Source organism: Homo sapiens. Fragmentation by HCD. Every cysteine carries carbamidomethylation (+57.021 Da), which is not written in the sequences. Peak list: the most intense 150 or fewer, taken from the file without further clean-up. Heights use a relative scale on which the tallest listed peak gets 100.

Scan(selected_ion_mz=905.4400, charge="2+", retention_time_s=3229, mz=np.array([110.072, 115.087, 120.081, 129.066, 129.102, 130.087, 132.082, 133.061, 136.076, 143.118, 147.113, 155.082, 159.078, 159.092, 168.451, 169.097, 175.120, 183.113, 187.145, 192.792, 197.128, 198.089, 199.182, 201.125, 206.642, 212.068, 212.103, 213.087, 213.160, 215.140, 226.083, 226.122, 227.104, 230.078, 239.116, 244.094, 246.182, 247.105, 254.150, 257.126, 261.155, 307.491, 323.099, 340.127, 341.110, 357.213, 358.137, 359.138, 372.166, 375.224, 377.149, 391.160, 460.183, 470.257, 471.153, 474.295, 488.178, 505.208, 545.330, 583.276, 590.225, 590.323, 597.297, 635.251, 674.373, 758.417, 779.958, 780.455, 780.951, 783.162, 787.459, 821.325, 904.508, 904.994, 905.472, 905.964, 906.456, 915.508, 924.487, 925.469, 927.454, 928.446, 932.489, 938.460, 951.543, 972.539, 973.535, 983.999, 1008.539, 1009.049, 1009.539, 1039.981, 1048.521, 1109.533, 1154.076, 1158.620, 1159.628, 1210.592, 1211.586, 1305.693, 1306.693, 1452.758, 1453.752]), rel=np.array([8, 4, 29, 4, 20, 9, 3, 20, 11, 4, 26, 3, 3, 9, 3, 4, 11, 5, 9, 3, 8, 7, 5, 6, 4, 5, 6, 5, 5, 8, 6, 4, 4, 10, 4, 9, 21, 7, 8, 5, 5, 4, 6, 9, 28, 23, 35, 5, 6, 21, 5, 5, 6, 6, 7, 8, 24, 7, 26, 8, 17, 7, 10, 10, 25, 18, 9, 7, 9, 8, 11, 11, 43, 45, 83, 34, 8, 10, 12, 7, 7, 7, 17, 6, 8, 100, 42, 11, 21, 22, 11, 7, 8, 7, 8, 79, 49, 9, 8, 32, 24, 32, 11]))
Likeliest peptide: NDQFFWGQLEAVEVK [probable]
Chemical formula: C84H120N20O25 | Calculated monoisotopic mass: 1808.8733 Da | Explained intensity: 51% | Protein: DNA-dependent metalloprotease SPRTN (SPRTN, Q9H040) | Residues: 53-67 | Species: Homo sapiens | Precursor neutral mass: 1808.865 Da | Stretches of unproven order: N1-D2, G7-Q8
Fragment annotation:
- y1 +K, 147.113
- y2 +V, 246.182
- y3 +E, 375.224
- y4 +V, 474.295
- y5 +A, 545.330
- y6 +E, 674.373
- y7 +L, 787.459
- y9 +GQ, 972.539
- y10 +W, 1158.620
- y11 +F, 1305.693
- y12 +F, 1452.758
- b2 +ND, 230.078
- b3 +Q, 358.137
- b4 +F, 505.208
- y1-H2O, 129.102
- y1-NH3, 130.087
- y3-H2O, 357.213
- b2-H2O, 212.068
- b3-H2O, 340.127
- b3-NH3, 341.110
- b4-NH3, 488.178
- b5-NH3, 635.251
- b6-NH3, 821.325
- int(DQ), 244.094
- int(WGQ), 372.166
- int(DQF), 391.160
- imm F, 120.081
- imm W, 159.092
- b3 isotope, 359.138
- y9 isotope, 973.535
- y10 isotope, 1159.628
- y11 isotope, 1306.693
- y12 isotope, 1453.752